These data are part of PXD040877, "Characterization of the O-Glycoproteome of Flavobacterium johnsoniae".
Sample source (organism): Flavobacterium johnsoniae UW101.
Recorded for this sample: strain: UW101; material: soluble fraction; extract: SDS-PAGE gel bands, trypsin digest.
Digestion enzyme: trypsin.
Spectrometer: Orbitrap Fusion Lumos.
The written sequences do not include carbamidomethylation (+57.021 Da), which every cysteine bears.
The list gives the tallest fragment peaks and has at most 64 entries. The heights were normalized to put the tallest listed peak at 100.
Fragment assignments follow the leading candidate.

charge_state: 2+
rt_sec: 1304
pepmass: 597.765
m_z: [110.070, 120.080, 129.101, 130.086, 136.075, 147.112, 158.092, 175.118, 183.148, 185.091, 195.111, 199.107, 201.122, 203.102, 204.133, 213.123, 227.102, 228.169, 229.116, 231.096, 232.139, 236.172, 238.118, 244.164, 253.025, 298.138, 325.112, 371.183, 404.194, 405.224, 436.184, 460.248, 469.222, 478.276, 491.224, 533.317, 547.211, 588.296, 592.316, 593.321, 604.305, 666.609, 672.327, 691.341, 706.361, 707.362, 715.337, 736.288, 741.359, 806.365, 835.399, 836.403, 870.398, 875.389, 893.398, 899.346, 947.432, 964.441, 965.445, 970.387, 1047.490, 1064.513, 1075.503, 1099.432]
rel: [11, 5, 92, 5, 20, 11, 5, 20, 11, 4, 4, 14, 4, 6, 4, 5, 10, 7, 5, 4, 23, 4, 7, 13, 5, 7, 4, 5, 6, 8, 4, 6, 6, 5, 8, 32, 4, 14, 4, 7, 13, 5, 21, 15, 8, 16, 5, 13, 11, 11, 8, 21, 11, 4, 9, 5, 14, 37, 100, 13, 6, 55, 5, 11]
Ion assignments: 147.112 [y1 +K]; 244.164 [y2 +P]; 404.194 [y3 +C]; 491.224 [y4 +S]; 604.305 [y5 +L]; 691.341 [y6 +S]; 806.365 [y7 +D]; 893.398 [y8 +S]; 964.441 [y9 +A]; 231.096 [b2 +ET]; 129.101 [y1-18]; 130.086 [y1-17]; 875.389 [y8-18]; 203.102 [a2]
Best candidate: ETASDSLSCPK [0.99]
Explained intensity: 28%
Cleavages seen: 9 of 10
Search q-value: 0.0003
From protein: DNA topoisomerase (Fjoh_2289, A5FHK0)
Location: 705-715
Precursor neutral mass: 1193.515 Da
Another precursor seems to contribute: KVEENNFGVR [z=2] - 175.118 [y1]; 228.169 [b2]; 478.276 [y4]; 592.316 [y5]; 706.361 [y6]; 835.399 [y7]